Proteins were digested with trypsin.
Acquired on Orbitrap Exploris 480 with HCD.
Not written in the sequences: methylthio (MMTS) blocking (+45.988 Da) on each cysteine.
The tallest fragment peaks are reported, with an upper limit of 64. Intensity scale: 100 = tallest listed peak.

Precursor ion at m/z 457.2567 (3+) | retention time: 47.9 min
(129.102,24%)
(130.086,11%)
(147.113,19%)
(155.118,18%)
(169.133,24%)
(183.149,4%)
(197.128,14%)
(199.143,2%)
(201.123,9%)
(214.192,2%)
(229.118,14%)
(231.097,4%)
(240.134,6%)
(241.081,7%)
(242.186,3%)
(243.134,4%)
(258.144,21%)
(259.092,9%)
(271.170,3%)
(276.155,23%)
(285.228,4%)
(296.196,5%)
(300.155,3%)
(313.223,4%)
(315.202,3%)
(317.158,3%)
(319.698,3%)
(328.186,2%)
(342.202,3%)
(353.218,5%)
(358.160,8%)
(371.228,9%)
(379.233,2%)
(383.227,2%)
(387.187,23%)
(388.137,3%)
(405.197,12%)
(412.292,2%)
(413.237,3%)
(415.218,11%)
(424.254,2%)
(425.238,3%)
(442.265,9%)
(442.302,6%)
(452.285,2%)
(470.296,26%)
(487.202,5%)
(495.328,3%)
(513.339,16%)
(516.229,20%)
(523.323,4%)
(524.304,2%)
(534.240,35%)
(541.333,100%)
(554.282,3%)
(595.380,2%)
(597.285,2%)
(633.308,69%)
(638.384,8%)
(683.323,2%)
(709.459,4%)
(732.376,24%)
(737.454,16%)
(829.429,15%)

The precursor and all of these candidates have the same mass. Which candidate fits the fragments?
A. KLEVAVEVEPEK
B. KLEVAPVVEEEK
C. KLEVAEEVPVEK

(B)

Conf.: 99%
Assigned peaks: y1-H2O = 129.102, y1-NH3 = 130.086, y1 = 147.113, PV-CO internal = 169.133, PV internal = 197.128, VV internal = 199.143, EV-CO internal = 201.123, a2 = 214.192, EV internal = 229.118, EE-CO internal = 231.097, EE-H2O internal = 241.081, b2 = 242.186, LE internal = 243.134, y2-H2O = 258.144, EE internal = 259.092, b5^2+ = 271.170, y2 = 276.155, PVV internal = 296.196, EVA internal = 300.155, y5^2+ = 317.158, b6^2+ = 319.698, VVE internal = 328.186, LEV internal = 342.202, b3-H2O = 353.218, VEE internal = 358.160, b3 = 371.228, y3-H2O = 387.187, EEE internal = 388.137, y3 = 405.197, LEVA internal = 413.237, y7^2+ = 415.218, PVVE internal = 425.238, a4 = 442.302, b4-H2O = 452.285, b4 = 470.296, VEEE internal = 487.202, a5 = 513.339, y4-H2O = 516.229, b5-H2O = 523.323, b5-NH3 = 524.304, y4 = 534.240, b5 = 541.333, PVVEE internal = 554.282, y5 = 633.308, b6 = 638.384, PVVEEE internal = 683.323, a7 = 709.459, y6 = 732.376, b7 = 737.454, y7 = 829.429